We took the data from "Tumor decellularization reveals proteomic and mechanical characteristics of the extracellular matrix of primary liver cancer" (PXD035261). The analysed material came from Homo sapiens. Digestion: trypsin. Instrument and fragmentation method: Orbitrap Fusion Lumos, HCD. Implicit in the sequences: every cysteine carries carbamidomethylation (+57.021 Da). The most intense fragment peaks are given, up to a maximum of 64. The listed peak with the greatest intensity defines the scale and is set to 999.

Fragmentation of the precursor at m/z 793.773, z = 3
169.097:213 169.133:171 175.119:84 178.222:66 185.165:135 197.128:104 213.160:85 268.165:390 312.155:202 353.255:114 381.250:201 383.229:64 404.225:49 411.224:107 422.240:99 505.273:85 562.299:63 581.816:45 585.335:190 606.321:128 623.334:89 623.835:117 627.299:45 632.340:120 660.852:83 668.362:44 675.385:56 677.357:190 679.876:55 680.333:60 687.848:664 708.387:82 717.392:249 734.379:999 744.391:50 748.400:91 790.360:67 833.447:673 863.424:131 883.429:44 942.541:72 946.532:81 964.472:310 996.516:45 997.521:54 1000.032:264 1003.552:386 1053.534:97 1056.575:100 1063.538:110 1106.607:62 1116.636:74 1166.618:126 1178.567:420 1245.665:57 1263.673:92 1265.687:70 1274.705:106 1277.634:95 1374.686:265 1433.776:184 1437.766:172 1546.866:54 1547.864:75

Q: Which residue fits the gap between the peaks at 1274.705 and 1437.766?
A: Delta = 163.061; match: tyrosine (Y) (residue mass 163.063).

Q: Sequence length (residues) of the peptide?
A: 23 residues long.

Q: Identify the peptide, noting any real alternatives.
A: PAVLPIDHVYGTLGIVGATTTQR (prob. 99%)

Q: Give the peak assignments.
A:
- 169.097: b2
- 175.119: y1
- 185.165: int. VL-CO
- 213.160: int. VL
- 268.165: b3
- 353.255: a4
- 381.250: b4
- 404.225: y3
- 422.240: b8++
- 505.273: y4
- 562.299: int. PIDHV
- 581.816: b11++
- 606.321: y5
- 623.334: b12-H2O++
- 623.835: b12-H2O++ isotope
- 632.340: b12++
- 677.357: y6
- 679.876: b13-H2O++
- 708.387: b14-H2O++
- 717.392: b14++
- 734.379: y7
- 833.447: y8
- 942.541: b9
- 946.532: y9
- 1000.032: y19++
- 1003.552: y10
- 1056.575: y20++
- 1116.636: y11
- 1245.665: b12-H2O
- 1263.673: b12
- 1274.705: y13
- 1433.776: b14
- 1437.766: y14
- 1546.866: b15
- 1547.864: b15 isotope

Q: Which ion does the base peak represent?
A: You are looking at y7 at m/z 734.379, which corresponds to the last 7 residues (GATTTQR), charge 1+.

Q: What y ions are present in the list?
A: y1, y3, y4, y5, y6, y7, y8, y9, y10, y11, y13, y14, y19 and y20.

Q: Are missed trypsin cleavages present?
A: Count: 0.